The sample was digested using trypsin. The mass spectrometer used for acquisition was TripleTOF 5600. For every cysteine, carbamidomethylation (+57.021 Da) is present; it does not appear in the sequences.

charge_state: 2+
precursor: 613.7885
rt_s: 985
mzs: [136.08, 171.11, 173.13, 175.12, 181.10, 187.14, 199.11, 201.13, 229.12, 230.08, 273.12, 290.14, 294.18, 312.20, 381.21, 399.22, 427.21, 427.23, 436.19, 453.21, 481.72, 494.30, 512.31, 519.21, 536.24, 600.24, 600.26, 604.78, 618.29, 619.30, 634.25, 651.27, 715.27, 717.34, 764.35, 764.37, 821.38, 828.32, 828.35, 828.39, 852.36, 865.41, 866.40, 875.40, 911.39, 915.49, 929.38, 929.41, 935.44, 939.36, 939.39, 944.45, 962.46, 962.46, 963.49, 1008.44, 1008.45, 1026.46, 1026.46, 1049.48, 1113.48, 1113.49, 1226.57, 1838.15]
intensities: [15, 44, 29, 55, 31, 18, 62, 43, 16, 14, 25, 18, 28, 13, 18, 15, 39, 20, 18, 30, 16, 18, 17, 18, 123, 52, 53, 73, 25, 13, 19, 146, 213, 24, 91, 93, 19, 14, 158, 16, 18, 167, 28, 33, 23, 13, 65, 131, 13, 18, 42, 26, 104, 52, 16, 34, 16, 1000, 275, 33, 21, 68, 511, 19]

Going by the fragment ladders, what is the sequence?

With m/z 613.7885 and charge 2+, the precursor has a neutral mass of 1225.562 Da.

y series, read from the C-terminus, beginning at water plus a proton (19.018):
y1 175.12: +156.10 = R
y2 290.14: +115.02 = D
y3 453.21: +163.07 = Y
y4 600.24: +147.03 = M(+15.99)
y5 715.27: +115.03 = D
y6 828.35: +113.08 = L/I
y7 929.41: +101.06 = T
y8 1026.46: +97.05 = P
y9 1113.49: +87.03 = S
Gap between the last y ion and the whole peptide (MH+): 113.08 = L/I

With a proton (1.007) as the starting point, the b ladder from the N-terminus reads:
b2 201.13: +200.12 = tentatively L/I + S, or T + V, order unknown
b4 399.22: +198.09 = tentatively P + T, order unknown
b5 512.31: +113.09 = L/I

The peptide in the match is LSPTIDM(ox)YDR, at 1225.565 Da by calculation. The masses do not tell L from I, so that choice is not read from the ladders.

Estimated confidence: 0.99
Labelled peaks: 1026.46 [y8], 1226.57 [precursor], 715.27 [y5], 865.41 [y7-64], 828.35 [y6], 651.27 [y5-64], 929.41 [y7], 536.24 [y4-64], 962.46 [y8-64], 764.35 [y6-64], 604.78 [precursor-18(2+)], 1113.49 [y9], 199.11 [int. PT], 175.12 [y1], 600.24 [y4], 171.11 [int. PT-28], 201.13 [b2], 427.21 [int. PTID], 1008.44 [y8-18], 1049.48 [y9-64], 181.10 [int. PT-18], 453.21 [y3], 173.13 [a2], 866.40 [y7-64+i], 273.12 [y2-17], 911.39 [y7-18], 290.14 [y2], 436.19 [y3-17], 494.30 [b5-18], 381.21 [b4-18], 512.31 [b5], 229.12 [int. ID], 136.08 [immonium Y], 399.22 [b4]